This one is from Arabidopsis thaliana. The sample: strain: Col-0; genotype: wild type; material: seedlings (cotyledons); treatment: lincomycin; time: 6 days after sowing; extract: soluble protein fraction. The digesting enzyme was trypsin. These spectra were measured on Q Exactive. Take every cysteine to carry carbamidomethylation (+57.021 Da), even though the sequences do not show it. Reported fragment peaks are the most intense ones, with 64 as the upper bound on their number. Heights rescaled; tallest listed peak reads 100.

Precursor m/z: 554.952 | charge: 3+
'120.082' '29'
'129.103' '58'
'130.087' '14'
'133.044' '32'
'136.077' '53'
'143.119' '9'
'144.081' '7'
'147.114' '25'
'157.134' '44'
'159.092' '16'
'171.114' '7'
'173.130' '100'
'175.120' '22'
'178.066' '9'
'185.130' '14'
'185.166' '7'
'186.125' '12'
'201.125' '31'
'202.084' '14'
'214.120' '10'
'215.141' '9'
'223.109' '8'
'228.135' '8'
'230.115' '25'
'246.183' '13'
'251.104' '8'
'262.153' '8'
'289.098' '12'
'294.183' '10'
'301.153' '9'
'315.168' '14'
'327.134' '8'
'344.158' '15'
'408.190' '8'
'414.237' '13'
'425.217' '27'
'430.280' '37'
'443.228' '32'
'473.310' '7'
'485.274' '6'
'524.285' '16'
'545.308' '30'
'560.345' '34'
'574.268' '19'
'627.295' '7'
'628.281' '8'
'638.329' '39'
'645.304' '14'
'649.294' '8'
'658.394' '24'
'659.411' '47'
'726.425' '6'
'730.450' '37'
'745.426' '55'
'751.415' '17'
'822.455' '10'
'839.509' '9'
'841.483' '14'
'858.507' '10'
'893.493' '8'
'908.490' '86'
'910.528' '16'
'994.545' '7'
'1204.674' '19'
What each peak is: 129.103 y1-H2O | 659.411 y6 | 730.450 y7 | 560.345 y5 | 443.228 b4 | 133.044 imm(C(cam)) | 425.217 b4-H2O | 230.115 b2 | 147.114 y1 | 574.268 b5 | 344.158 b3 | 130.087 y1-NH3 | 841.483 y8-NH3 | 645.304 b6 | 315.168 internal SNI | 414.237 internal VSNI | 246.183 y2 | 858.507 y8 | 301.153 internal VSN | 327.134 b3-NH3 | 628.281 b6-NH3 | 627.295 b6-H2O | 473.310 y4
Putative IDs:
1. TQNVMACQAVSNIVK (confidence 99%)
Elemental formula: C68H119N21O23S2; Explained intensity: 36%; Bonds covered: 12 of 14; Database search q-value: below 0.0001; Measured neutral mass: 1661.834 Da; Order not fixed by the main ion series: T1-Q2, N12-I13